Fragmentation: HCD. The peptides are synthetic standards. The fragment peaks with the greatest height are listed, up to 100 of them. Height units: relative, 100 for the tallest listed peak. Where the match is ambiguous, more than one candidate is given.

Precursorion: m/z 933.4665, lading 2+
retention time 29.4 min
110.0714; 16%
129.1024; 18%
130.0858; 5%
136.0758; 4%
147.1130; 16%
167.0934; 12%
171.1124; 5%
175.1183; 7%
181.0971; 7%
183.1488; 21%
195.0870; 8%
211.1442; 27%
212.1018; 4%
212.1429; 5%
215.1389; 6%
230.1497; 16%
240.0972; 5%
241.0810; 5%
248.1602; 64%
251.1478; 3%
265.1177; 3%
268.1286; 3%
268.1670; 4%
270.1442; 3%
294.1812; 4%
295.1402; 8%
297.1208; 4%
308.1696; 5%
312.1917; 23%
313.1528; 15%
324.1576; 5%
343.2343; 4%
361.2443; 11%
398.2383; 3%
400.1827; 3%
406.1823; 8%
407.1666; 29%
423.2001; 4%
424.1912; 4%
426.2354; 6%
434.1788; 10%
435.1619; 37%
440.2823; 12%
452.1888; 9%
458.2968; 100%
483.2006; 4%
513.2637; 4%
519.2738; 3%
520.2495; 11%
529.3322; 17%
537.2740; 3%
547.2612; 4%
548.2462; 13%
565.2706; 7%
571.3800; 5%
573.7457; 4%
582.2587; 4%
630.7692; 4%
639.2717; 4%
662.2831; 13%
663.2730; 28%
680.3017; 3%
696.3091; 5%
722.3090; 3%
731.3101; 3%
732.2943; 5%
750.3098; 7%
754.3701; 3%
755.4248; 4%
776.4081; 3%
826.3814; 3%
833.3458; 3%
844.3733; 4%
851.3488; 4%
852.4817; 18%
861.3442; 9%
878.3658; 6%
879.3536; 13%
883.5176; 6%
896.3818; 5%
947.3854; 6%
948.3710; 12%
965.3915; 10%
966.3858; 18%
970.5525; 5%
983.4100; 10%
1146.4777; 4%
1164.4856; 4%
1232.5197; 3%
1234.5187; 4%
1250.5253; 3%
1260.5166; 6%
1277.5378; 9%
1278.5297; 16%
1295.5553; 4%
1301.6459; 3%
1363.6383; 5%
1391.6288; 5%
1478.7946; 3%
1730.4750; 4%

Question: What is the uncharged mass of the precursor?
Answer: M = (m/z − 1.00728) × 2 = 1864.918 Da.

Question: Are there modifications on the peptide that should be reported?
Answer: No, there is none to report.

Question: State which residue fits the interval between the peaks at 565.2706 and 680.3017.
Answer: The distance between the peaks is 115.0311, which fits the residue mass of aspartate (D), 115.0269.

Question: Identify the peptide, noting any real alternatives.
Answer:
1. QEGHLDSESPTNIPLTK - 0.99

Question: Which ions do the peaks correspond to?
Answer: 147.1130 (y1+), 248.1602 (y2+), 361.2443 (y3+), 458.2968 (y4+), 571.3800 (y5+), 883.5176 (y8+), 970.5525 (y9+), 1301.6459 (y12+), 776.4081 (y14++), 452.1888 (b4+), 565.2706 (b5+), 680.3017 (b6+), 896.3818 (b8+), 983.4100 (b9+), 1295.5553 (b12+), 129.1024 (y1-H2O+), 130.0858 (y1-NH3+), 230.1497 (y2-H2O+), 343.2343 (y3-H2O+), 440.2823 (y4-H2O+), 240.0972 (b2-H2O+), 241.0810 (b2-NH3+), 297.1208 (b3-H2O+), 434.1788 (b4-H2O+), 435.1619 (b4-NH3+), 547.2612 (b5-H2O+), 548.2462 (b5-NH3+), 662.2831 (b6-H2O+), 663.2730 (b6-NH3+), 750.3098 (b7-NH3+), 878.3658 (b8-H2O+), 879.3536 (b8-NH3+), 965.3915 (b9-H2O+), 966.3858 (b9-NH3+), 483.2006 (b9-H2O++), 1164.4856 (b11-NH3+), 582.2587 (b11-H2O++), 1277.5378 (b12-H2O+), 1278.5297 (b12-NH3+), 639.2717 (b12-H2O++), 1391.6288 (b13-NH3+), 696.3091 (b13-NH3++), 424.1912 (a4+), 537.2740 (a5+), 167.0934 (internal-GH-CO), 183.1488 (internal-IP-CO), 195.0870 (internal-GH), 211.1442 (internal-IP), 215.1389 (internal-LT), 251.1478 (internal-HL), 294.1812 (internal-PLT-H2O), 295.1402 (internal-PTN-H2O), 308.1696 (internal-GHL), 312.1917 (internal-PLT), 313.1528 (internal-PTN), 400.1827 (internal-SPTN), 423.2001 (internal-GHLD), 426.2354 (internal-PTNI), 110.0714 (immonium H)

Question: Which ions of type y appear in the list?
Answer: y1, y2, y3, y4, y5, y8, y9, y12 and y14.

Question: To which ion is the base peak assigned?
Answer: The signal at m/z 458.2968 is annotated y4+: the last 4 residues (PLTK), charge 1+.

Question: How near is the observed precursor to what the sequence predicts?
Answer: Error +1.0 ppm vs. calculated m/z 933.4656.